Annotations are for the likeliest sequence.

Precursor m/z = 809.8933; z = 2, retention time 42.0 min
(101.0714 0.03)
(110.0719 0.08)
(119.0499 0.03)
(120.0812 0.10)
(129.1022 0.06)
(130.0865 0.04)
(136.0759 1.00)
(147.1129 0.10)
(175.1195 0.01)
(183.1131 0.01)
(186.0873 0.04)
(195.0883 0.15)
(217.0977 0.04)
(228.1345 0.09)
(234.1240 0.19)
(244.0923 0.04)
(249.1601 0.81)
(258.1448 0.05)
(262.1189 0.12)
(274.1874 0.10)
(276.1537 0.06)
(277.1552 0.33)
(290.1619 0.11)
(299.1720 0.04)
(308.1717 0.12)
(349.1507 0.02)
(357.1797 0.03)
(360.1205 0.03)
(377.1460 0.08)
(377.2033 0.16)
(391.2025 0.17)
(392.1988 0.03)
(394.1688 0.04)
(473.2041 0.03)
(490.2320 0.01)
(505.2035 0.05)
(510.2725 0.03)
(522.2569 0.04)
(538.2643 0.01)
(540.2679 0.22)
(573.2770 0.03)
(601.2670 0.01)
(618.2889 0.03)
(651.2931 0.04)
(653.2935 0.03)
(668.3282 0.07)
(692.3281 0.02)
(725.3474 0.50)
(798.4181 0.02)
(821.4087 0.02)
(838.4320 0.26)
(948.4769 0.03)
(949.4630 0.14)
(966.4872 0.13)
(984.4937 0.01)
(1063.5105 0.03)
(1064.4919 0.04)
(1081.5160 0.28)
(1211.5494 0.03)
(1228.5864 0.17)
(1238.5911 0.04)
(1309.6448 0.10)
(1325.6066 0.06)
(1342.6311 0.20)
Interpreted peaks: 147.1129 (y1); 276.1537 (y2); 377.2033 (y3); 540.2679 (y4); 668.3282 (y5); 725.3474 (y6); 838.4320 (y7); 966.4872 (y8); 1081.5160 (y9); 1228.5864 (y10); 1342.6311 (y11); 277.1552 (b2); 391.2025 (b3); 538.2643 (b4); 653.2935 (b5); 129.1022 (y1-H2O); 130.0865 (y1-NH3); 258.1448 (y2-H2O); 522.2569 (y4-H2O); 651.2931 (y5-NH3); 821.4087 (y7-NH3); 948.4769 (y8-H2O); 949.4630 (y8-NH3); 1063.5105 (y9-H2O); 1064.4919 (y9-NH3); 1211.5494 (y10-NH3); 1325.6066 (b11-H2O); 249.1601 (a2); 510.2725 (a4); 186.0873 (int GQ); 228.1345 (int LN); 234.1240 (int NF-CO); 244.0923 (int DQ); 262.1189 (int NF); 299.1720 (int QLG); 349.1507 (int GQY); 357.1797 (int DQL); 377.1460 (int NFD); 490.2320 (int LNFD); 505.2035 (int NFDQ); 101.0714 (immonium Q); 120.0812 (immonium F); 136.0759 (immonium Y)
Call: YLNFDQLGQYTEK - confident
PTMs: none; Chemical formula: C74H107N17O24; Calculated monoisotopic mass: 1617.7675 Da; Intensity explained: 85%; Backbone bonds with an ion: 11 of 12; Neutral mass: 1617.772 Da; Order not fixed by the main ion series: Y1-L2

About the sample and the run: The digest was prepared with trypsin. Instrument: Q Exactive.